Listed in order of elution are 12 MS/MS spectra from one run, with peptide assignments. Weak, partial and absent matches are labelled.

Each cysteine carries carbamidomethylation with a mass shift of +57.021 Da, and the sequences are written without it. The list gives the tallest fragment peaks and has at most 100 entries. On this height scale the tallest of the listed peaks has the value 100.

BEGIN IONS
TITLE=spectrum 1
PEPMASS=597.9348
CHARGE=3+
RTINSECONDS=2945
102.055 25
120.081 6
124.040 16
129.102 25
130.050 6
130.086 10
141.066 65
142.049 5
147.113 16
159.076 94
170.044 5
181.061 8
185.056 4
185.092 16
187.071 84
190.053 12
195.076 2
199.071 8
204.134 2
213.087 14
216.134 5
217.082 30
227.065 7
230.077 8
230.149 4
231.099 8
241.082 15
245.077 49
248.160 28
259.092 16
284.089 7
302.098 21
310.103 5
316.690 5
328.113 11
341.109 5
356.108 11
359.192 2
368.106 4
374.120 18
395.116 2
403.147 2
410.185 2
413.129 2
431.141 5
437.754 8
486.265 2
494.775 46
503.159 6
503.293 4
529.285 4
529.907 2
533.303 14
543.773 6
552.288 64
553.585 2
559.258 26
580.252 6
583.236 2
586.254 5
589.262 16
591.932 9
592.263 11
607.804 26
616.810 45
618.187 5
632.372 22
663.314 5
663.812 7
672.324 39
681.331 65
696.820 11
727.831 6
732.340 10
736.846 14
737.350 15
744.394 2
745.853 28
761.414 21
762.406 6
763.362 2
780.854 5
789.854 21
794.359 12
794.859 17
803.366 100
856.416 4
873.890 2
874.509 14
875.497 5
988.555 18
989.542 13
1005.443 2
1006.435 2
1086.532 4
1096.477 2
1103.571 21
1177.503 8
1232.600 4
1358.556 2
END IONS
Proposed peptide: GEDEEEN(deam)NLEVRETK
Chance of being right: 90%
Competing matches: GEDEEENN(deam)LEVRETK, 5%
Assignments, assuming the first: 102.055 imm(E); 129.102 y1-H2O+; 130.086 y1-NH3+; 147.113 y1+; 159.076 a2+; 187.071 b2+; 213.087 internal ET-H2O; 217.082 internal ED-CO; 227.065 internal ED-H2O; 230.077 internal N(deam)N; 230.149 y2-H2O+; 231.099 internal ET; 241.082 internal EE-H2O; 245.077 internal ED; 248.160 y2+; 259.092 internal EE; 284.089 b3-H2O+; 302.098 b3+; 316.690 y5++; 356.108 internal EDE-H2O; 359.192 y3-H2O+; 374.120 internal EDE; 403.147 a4+; 413.129 b4-H2O+; 431.141 b4+; 437.754 y7++; 486.265 y8-NH3++; 494.775 y8++; 503.159 internal EDEE; 533.303 y4+; 543.773 y9-NH3++; 552.288 y9++; 591.932 parent-H2O+++; 592.263 parent-NH3+++; 607.804 y10-H2O++; 616.810 y10++; 632.372 y5+; 672.324 y11-H2O++; 681.331 y11++; 736.846 y12-H2O++; 737.350 y12-H2O++ iso1; 744.394 y6-NH3+; 745.853 y12++; 761.414 y6+; 794.359 y13-H2O++; 794.859 y13-NH3++; 803.366 y13++; 1103.571 y9+

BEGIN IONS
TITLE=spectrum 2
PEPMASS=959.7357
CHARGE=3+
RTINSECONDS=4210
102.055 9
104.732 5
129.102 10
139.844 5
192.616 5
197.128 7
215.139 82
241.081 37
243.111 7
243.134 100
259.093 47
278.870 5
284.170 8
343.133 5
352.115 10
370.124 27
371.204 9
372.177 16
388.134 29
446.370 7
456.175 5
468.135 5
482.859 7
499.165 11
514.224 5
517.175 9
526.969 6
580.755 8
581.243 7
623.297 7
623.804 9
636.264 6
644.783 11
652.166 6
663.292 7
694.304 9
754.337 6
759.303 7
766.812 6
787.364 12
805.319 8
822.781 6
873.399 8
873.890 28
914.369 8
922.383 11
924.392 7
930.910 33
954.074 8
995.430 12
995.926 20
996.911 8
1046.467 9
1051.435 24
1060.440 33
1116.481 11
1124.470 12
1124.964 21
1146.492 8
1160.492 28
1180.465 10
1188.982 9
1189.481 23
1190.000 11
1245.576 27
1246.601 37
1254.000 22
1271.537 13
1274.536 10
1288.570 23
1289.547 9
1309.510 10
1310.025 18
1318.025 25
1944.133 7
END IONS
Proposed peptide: IEEEEEEEN(deam)GDSVVQNNNTSQMSHK
Chance of being right: 99%
Assignments: 102.055 imm(E); 129.102 y1-H2O+; 215.139 a2+; 241.081 internal EE-H2O; 243.111 y4-NH3++; 243.134 b2+; 259.093 internal EE; 284.170 y2+; 343.133 internal NNN; 370.124 internal EEE-H2O; 371.204 y3+; 372.177 b3+; 388.134 internal EEE; 517.175 internal EEEE; 580.755 y10++; 636.264 y11-NH3++; 644.783 y11++; 759.303 b6+; 787.364 y14++; 873.399 y16++; 922.383 y17-NH3++; 930.910 y17++; 954.074 parent-NH3+++; 995.430 y18++; 995.926 y18++ iso1; 1046.467 y9+; 1051.435 y19-NH3++; 1124.470 y20++; 1124.964 y20++ iso1; 1160.492 y10+; 1180.465 y21-NH3++; 1188.982 y21++; 1189.481 y21++ iso1; 1271.537 y11-NH3+; 1288.570 y11+; 1309.510 y23-NH3++; 1318.025 y23++

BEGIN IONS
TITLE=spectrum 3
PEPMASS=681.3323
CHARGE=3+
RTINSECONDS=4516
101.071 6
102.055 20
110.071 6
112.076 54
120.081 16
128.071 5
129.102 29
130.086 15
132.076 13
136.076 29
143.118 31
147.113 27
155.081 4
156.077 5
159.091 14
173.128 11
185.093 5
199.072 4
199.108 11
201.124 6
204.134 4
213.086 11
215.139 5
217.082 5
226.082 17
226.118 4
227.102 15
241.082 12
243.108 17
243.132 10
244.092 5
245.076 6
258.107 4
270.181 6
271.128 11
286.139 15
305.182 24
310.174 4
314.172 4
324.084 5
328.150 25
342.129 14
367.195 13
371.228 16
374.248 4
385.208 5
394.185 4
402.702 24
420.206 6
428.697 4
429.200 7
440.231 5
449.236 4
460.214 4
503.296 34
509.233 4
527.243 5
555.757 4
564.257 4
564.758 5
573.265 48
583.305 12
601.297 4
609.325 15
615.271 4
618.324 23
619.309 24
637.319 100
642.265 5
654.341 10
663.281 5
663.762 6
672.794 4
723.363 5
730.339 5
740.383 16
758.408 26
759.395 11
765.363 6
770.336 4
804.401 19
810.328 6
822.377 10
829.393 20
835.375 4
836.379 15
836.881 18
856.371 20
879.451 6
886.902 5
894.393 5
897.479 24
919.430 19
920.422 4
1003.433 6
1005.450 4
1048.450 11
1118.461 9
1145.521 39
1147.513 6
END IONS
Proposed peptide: (ac)-IKDPDASKPEDWDERAK
Chance of being right: 99%
Assignments: 102.055 imm(E); 129.102 y1-H2O+; 130.086 y1-NH3+; 147.113 y1+; 159.091 imm(W); 201.124 y2-NH3+; 342.129 internal PED; 371.228 a3+; 374.248 y3+; 394.185 y6-NH3++; 402.702 y6++; 440.231 b8-H2O++; 449.236 b8++; 460.214 y7++; 503.296 y4+; 564.257 y9-H2O++; 564.758 y9-NH3++; 573.265 y9++; 601.297 y5-NH3+; 618.324 y5+; 637.319 y10++; 804.401 y6+; 822.377 y14++; 879.451 b8-H2O+; 897.479 b8+; 919.430 y7+; 1048.450 y8+; 1145.521 y9+

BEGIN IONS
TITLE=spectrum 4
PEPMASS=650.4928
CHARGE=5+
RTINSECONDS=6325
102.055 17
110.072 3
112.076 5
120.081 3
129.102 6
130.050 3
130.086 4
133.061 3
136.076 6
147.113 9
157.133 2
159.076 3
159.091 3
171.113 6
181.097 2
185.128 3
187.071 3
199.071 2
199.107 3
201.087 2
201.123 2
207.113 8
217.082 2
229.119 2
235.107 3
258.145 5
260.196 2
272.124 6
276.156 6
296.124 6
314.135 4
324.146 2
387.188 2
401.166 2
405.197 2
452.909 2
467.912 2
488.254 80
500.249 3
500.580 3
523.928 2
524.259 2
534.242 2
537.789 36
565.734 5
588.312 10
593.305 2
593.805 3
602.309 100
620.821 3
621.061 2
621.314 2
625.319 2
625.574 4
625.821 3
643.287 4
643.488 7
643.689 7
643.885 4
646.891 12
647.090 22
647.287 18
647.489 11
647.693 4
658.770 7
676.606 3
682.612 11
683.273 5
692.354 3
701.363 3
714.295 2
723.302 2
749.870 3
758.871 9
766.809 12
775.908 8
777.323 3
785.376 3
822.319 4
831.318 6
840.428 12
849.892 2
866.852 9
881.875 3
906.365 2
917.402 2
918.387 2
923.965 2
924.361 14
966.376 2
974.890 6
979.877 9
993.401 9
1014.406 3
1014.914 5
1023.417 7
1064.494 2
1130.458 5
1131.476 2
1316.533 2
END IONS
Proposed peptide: RREFITGDVEPTDAESEWHSENEEEEK
Chance of being right: 99%
Assignments: 102.055 imm(E); 110.072 imm(H); 120.081 imm(F); 129.102 y1-H2O+; 130.086 y1-NH3+; 147.113 y1+; 159.076 internal TG; 159.091 imm(W); 171.113 internal PT-CO; 181.097 internal PT-H2O; 187.071 internal DA; 199.071 internal TD-H2O; 199.107 internal PT; 201.087 internal AE; 201.123 internal VE-CO; 217.082 internal TD; 229.119 internal VE; 258.145 y2-H2O+; 272.124 internal GDV; 276.156 y2+; 296.124 internal PTD-H2O; 314.135 internal PTD; 324.146 internal WH; 387.188 y3-H2O+; 401.166 internal GDVE; 405.197 y3+; 467.912 b12+++; 488.254 b8++; 534.242 y4+; 537.789 b9++; 565.734 y9++; 593.305 b10-H2O++; 593.805 b10-NH3++; 602.309 b10++; 646.891 parent-H2O^5; 647.090 parent-NH3^5; 647.287 parent-NH3^5 iso1; 647.489 parent-NH3^5 iso2; 647.693 parent-NH3^5 iso3; 658.770 y10++; 682.612 y17+++; 692.354 b12-H2O++; 701.363 b12++; 714.295 y11-H2O++; 723.302 y11++; 749.870 b13-H2O++; 758.871 b13++; 766.809 y12++; 777.323 y6+; 785.376 b14-H2O++; 822.319 y13-H2O++; 866.852 y14++; 906.365 y7+; 924.361 y15++; 966.376 y16-NH3++; 974.890 y16++; 993.401 y8+; 1014.406 y17-H2O++; 1014.914 y17-NH3++; 1023.417 y17++; 1130.458 y9+; 1316.533 y10+

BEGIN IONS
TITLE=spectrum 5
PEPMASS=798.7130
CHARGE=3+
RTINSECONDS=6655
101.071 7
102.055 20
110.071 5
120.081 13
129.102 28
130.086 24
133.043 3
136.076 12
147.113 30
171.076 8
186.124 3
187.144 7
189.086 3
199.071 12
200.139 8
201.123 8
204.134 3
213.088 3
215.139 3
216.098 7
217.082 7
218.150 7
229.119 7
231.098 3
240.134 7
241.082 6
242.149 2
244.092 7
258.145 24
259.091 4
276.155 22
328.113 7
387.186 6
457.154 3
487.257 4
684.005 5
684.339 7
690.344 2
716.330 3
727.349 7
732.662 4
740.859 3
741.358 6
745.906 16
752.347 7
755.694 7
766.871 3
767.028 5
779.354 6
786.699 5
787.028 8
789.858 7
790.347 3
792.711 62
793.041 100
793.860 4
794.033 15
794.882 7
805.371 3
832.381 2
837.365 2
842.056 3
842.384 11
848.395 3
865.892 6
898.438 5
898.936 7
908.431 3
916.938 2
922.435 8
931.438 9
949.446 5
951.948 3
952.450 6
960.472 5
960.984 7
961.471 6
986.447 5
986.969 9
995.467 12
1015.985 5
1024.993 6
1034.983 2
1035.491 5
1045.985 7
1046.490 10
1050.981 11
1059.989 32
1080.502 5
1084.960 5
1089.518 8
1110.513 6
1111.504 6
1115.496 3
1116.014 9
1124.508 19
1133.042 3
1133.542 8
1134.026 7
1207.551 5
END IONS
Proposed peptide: ESEEANEDLRRSFNALQEEK
Chance of being right: 90%
Assignments: 101.071 imm(Q); 102.055 a1+; 120.081 imm(F); 129.102 y1-H2O+; 130.086 y1-NH3+; 147.113 y1+; 189.086 a2+; 199.071 b2-H2O+; 201.123 internal DL-CO; 216.098 internal NE-CO; 217.082 b2+; 229.119 internal DL; 231.098 internal EE-CO; 241.082 internal EE-H2O; 242.149 internal LQ; 244.092 internal NE; 258.145 y2-H2O+; 259.091 internal EE; 276.155 y2+; 328.113 b3-H2O+; 387.186 y3-H2O+; 457.154 b4-H2O+; 745.906 y12++; 755.694 y19+++; 792.711 parent-H2O+++; 793.041 parent-NH3+++; 865.892 b15-H2O++; 922.435 b16-H2O++; 931.438 b16++; 961.471 y8-NH3+; 995.467 b17++; 1050.981 b18-H2O++; 1059.989 b18++; 1089.518 y18++; 1115.496 b19-H2O++; 1124.508 b19++; 1133.042 y19++

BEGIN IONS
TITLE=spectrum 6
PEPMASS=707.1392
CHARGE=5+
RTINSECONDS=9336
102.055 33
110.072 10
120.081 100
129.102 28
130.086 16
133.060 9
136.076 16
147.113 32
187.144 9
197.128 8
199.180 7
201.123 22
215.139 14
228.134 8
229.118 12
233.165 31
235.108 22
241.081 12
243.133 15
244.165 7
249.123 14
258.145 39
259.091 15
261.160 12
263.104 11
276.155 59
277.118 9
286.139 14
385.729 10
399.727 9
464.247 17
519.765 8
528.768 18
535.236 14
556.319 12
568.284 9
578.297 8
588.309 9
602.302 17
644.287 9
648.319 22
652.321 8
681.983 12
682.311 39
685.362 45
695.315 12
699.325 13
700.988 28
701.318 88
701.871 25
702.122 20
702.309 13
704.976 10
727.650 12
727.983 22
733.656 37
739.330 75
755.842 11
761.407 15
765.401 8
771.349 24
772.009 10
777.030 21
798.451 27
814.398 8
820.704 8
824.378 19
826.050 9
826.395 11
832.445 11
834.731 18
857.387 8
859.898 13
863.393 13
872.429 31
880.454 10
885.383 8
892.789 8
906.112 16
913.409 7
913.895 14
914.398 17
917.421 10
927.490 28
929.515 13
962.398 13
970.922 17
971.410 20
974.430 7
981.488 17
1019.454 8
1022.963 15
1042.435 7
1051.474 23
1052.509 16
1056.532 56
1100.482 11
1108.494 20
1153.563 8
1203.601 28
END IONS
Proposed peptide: TNRLAELEEFINGPNN(deam)AHIQQVGDRCYDEK
Chance of being right: 75%
Competing matches: TNRLAELEEFINGPN(deam)NAHIQQVGDRCYDEK, 20%
Assignments, assuming the first: 102.055 imm(E); 110.072 imm(H); 120.081 imm(F); 129.102 y1-H2O+; 130.086 y1-NH3+; 136.076 imm(Y); 147.113 y1+; 215.139 internal EL-CO; 228.134 internal IN; 233.165 internal FI-CO; 241.081 internal EE-H2O; 243.133 internal EL; 249.123 internal EF-CO; 258.145 y2-H2O+; 259.091 internal EE; 261.160 internal FI; 276.155 y2+; 277.118 internal EF; 399.727 b7++; 464.247 b8++; 519.765 b9-H2O++; 528.768 b9++; 556.319 b5+; 602.302 b10++; 682.311 y17+++; 685.362 b6+; 701.318 y18+++; 739.330 y19+++; 755.842 y12++; 777.030 y20+++; 798.451 b7+; 824.378 y13++; 826.050 y21+++; 859.898 y14++; 917.421 y15++; 927.490 b8+; 974.430 y16++; 1022.963 y17++; 1042.435 y8+; 1051.474 y18++; 1056.532 b9+; 1108.494 y19++; 1203.601 b10+

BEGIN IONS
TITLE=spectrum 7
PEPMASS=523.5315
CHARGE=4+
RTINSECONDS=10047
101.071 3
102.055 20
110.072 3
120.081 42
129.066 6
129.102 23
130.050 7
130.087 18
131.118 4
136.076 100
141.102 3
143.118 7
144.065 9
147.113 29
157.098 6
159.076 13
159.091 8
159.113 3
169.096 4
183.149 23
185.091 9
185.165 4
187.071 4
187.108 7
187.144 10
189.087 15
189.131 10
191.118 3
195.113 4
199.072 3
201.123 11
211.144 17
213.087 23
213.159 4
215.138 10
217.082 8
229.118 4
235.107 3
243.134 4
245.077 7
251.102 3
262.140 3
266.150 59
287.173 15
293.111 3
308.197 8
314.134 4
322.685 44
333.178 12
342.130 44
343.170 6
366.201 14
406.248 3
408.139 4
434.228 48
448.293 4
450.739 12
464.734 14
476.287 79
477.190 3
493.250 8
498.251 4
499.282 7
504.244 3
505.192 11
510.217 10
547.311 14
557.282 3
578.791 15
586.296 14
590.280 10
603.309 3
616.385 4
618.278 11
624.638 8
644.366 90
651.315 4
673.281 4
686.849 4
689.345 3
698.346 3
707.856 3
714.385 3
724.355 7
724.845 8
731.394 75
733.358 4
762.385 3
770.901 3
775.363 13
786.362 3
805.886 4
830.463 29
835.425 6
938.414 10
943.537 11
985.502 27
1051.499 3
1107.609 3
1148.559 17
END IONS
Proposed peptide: PLPPAPAPDEYLVSPITGEK
Chance of being right: 99%
Assignments: 102.055 imm(E); 129.102 y1-H2O+; 130.087 y1-NH3+; 136.076 imm(Y); 141.102 internal PA-CO; 147.113 y1+; 157.098 internal SP-CO; 159.076 internal TG; 159.113 internal VS-CO; 169.096 internal PA; 183.149 a2+; 185.091 internal SP; 185.165 internal LV-CO; 187.071 internal GE; 187.108 internal VS; 187.144 internal IT-CO; 195.113 internal PP; 211.144 b2+; 213.087 internal PD; 213.159 internal LV; 215.138 internal IT; 217.082 internal DE-CO; 245.077 internal DE; 266.150 internal PPA; 293.111 internal EY; 308.197 b3+; 322.685 y6++; 333.178 y3+; 342.130 internal PDE; 366.201 y7++; 408.139 internal DEY; 434.228 y4+; 448.293 a5+; 476.287 b5+; 505.192 internal PDEY; 510.217 internal PAPDE; 547.311 y5+; 618.278 internal PDEYL; 673.281 internal PAPDEY; 731.394 y7+; 830.463 y8+; 835.425 y16-NH3++; 943.537 y9+; 985.502 b10+; 1148.559 b11+

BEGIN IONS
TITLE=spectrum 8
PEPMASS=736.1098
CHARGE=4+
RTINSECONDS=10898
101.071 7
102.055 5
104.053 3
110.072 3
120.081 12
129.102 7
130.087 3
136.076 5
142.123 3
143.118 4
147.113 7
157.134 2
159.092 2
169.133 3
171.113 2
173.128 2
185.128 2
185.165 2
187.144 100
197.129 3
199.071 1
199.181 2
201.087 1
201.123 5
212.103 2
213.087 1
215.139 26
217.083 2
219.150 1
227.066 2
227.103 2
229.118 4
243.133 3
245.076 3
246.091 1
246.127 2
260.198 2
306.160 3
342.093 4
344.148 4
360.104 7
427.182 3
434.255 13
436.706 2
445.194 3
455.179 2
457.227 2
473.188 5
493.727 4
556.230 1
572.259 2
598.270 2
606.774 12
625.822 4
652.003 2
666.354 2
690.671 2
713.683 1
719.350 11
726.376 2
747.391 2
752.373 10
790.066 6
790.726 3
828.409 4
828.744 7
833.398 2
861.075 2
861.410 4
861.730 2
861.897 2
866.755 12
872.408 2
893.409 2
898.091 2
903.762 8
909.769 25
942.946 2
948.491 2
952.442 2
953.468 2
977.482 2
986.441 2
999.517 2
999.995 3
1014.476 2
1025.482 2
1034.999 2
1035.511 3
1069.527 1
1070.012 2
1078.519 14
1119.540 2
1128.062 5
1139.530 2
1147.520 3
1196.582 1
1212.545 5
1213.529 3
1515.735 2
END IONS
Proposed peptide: TIEDDLVSALVRSGCIPENHGEDMRK
Chance of being right: 99%
Assignments: 102.055 imm(E); 104.053 imm(M); 110.072 imm(H); 129.102 y1-H2O+; 130.087 y1-NH3+; 147.113 y1+; 157.134 internal AL-CO; 185.128 internal AL; 187.144 a2+; 197.129 b2-H2O+; 201.123 internal DL-CO; 215.139 b2+; 217.083 internal ED-CO; 227.066 internal ED-H2O; 227.103 internal PE; 229.118 internal DL; 243.133 internal IE; 245.076 internal ED; 342.093 internal EDD-H2O; 344.148 internal DDL; 360.104 internal EDD; 434.255 y3+; 436.706 y7++; 473.188 internal IEDD; 493.727 y8++; 556.230 b5-H2O+; 606.774 y10++; 719.350 y19+++; 752.373 y20+++; 790.066 y21+++; 828.409 y22+++; 828.744 y22+++ iso1; 866.755 y23+++; 872.408 y7+; 893.409 y15++; 909.769 y24+++; 942.946 y16++; 986.441 y8+; 1034.999 y18++; 1035.511 b19++; 1070.012 y19-NH3++; 1078.519 y19++; 1119.540 y20-NH3++; 1128.062 y20++; 1212.545 y10+

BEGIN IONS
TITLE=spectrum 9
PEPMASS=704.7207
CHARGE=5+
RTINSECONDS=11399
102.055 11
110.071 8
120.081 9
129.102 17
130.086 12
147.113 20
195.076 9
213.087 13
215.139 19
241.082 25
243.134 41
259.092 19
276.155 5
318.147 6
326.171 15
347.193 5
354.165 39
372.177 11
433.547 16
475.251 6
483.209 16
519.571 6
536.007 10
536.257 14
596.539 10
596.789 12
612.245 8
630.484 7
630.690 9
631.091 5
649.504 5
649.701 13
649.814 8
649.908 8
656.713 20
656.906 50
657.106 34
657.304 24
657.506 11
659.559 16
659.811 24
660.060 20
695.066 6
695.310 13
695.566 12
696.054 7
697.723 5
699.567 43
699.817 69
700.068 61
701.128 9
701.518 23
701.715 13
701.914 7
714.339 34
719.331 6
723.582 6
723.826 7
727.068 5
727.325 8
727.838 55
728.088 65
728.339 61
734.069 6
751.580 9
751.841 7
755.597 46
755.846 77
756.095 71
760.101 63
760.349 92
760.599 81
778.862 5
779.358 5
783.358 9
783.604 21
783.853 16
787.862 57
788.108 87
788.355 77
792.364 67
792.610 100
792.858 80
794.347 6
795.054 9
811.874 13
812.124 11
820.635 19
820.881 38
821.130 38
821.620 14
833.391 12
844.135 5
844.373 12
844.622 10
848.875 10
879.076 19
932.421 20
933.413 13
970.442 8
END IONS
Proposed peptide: (pyro)-QELEEICHDLEARVEEEEERCQHLQAEK
Chance of being right: 90%
Assignments: 102.055 imm(E); 110.071 imm(H); 129.102 y1-H2O+; 130.086 y1-NH3+; 147.113 y1+; 213.087 a2+; 241.082 b2+; 276.155 y2+; 326.171 a3+; 347.193 y3+; 354.165 b3+; 433.547 y10+++; 475.251 y4+; 483.209 b4+; 519.571 y12+++; 612.245 b5+; 649.814 y10++; 714.339 y11++; 778.862 y12++; 779.358 y12++ iso1; 795.054 y19+++; 833.391 y20+++; 879.076 y21+++; 932.421 y22+++

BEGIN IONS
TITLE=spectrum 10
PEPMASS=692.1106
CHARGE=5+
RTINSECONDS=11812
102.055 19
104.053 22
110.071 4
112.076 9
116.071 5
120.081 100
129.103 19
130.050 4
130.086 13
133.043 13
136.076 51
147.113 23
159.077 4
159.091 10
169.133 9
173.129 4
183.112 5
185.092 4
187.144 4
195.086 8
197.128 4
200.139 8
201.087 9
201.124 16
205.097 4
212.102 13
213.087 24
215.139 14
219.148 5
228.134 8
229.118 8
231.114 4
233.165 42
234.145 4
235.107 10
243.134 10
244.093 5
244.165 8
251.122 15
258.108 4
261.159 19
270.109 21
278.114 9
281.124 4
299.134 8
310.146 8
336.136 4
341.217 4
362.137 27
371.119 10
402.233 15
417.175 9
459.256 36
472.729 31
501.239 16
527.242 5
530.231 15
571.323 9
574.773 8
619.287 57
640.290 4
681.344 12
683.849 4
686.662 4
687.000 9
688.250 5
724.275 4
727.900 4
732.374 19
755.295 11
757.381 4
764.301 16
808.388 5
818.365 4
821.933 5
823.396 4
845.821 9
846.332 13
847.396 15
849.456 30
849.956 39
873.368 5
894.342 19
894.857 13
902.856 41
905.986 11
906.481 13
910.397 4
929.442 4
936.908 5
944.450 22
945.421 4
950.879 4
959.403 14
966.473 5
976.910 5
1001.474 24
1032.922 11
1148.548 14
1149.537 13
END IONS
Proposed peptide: LFPNSLDQTDMHGDSEYNIMFGPDICGPGTK
Chance of being right: 90%
Assignments: 102.055 imm(E); 104.053 imm(M); 110.071 imm(H); 116.071 y2-NH3++; 120.081 imm(F); 129.103 y1-H2O+; 130.086 y1-NH3+; 133.043 imm(C(cam)); 136.076 imm(Y); 147.113 y1+; 159.077 internal GT; 173.129 internal SL-CO; 183.112 internal SL-H2O; 185.092 internal PD-CO; 195.086 internal HG; 200.139 internal NI-CO; 201.124 internal SL; 205.097 internal FG; 212.102 internal PN; 213.087 internal PD; 228.134 internal NI; 229.118 internal LD; 233.165 a2+; 244.093 internal DQ; 261.159 b2+; 270.109 internal GPD; 278.114 internal YN; 281.124 internal PNS-H2O; 299.134 internal PNS; 310.146 y6++; 336.136 internal MFG; 402.233 y4+; 417.175 internal FGPD; 459.256 y5+; 472.729 y9++; 501.239 y10++; 527.242 internal PNSLD; 574.773 y11++; 619.287 y6+; 640.290 y12++; 732.374 y7+; 847.396 y8+; 944.450 y9+; 1001.474 y10+; 1148.548 y11+

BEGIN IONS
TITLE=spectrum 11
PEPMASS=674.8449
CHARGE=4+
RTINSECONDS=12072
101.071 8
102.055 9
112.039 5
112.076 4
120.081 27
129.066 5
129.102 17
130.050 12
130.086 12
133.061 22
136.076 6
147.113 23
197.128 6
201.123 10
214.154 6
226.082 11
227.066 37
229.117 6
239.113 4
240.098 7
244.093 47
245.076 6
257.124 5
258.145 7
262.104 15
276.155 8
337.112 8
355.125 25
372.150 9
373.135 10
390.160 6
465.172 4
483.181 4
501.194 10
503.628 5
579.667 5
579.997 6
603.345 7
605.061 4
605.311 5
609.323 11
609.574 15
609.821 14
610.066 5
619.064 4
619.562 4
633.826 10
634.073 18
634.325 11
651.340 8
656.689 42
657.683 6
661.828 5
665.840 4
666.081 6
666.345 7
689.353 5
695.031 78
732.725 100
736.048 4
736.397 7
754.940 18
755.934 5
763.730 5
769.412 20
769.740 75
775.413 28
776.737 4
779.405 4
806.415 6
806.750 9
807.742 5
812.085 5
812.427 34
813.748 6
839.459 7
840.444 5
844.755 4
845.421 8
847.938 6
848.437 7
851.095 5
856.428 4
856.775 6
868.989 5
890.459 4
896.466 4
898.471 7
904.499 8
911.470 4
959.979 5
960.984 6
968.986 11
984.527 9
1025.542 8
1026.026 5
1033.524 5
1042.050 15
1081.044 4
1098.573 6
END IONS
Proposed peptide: (ac)-SDQQLDCALDLMRRLPPQQIEK
Chance of being right: 99%
Assignments: 101.071 imm(Q); 102.055 a1+; 129.102 y1-H2O+; 130.050 b1+; 130.086 y1-NH3+; 147.113 y1+; 201.123 internal LD-CO; 227.066 b2-H2O+; 229.117 internal LD; 244.093 internal DQ; 245.076 b2+; 257.124 internal QQ; 258.145 y2-H2O+; 276.155 y2+; 355.125 b3-H2O+; 372.150 internal DQQ; 373.135 b3+; 483.181 b4-H2O+; 501.194 b4+; 503.628 y12+++; 579.667 y14+++; 579.997 y14+++ iso1; 603.345 y15+++; 656.689 y16+++; 695.031 y17+++; 732.725 y18+++; 754.940 y12++; 775.413 y19+++; 807.742 b20+++; 839.459 y7+; 868.989 y14++; 984.527 y16++; 1033.524 y17-NH3++; 1042.050 y17++; 1098.573 y18++

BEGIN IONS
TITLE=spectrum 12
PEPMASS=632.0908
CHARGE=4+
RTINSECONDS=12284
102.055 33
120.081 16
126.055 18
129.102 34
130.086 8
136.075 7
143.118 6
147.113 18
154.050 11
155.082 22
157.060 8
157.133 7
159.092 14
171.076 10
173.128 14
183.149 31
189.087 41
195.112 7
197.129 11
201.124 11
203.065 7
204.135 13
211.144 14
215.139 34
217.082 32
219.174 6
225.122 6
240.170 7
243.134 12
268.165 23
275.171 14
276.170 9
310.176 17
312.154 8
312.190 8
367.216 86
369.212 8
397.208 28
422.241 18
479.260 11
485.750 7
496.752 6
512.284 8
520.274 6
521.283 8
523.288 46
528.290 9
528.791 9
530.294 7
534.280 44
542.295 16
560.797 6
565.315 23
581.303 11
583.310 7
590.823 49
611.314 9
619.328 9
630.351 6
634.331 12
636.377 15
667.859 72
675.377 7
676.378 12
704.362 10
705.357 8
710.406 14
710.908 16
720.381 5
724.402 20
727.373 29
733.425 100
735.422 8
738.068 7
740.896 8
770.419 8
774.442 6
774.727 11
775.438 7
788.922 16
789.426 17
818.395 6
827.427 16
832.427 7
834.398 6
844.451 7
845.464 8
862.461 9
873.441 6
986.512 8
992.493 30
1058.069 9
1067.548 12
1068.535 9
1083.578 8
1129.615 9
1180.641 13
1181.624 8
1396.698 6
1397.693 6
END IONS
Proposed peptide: SEPPPLDRVYEIPGLEPITFAGK
Chance of being right: 99%
Assignments: 102.055 imm(E); 120.081 imm(F); 129.102 y1-H2O+; 130.086 y1-NH3+; 136.075 imm(Y); 147.113 y1+; 189.087 a2+; 204.135 y2+; 217.082 b2+; 268.165 internal IPG; 275.171 y3+; 310.176 y6-NH3++; 312.190 internal PIT; 367.216 y7++; 397.208 internal EIPG; 422.241 y4+; 520.274 internal PPPLD; 523.288 y5+; 530.294 internal PITFA; 565.315 y11++; 636.377 y6+; 676.378 internal PPPLDR; 733.425 y7+; 738.068 y20+++; 770.419 y21+++; 832.427 b15++; 844.451 y8-H2O+; 862.461 y8+; 1058.069 y19++; 1129.615 y11+; 1181.624 b22-NH3++; 1396.698 b12+; 1397.693 b12+ iso1

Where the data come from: Sample source (organism): Homo sapiens. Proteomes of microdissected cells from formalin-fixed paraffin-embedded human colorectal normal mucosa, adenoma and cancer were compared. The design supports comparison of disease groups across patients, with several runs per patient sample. Experimental condition: material: colorectal tissue, microdissected cells (FFPE); clinical group: adenoma. Proteins were cut into peptides with trypsin. The method of fragmentation was HCD.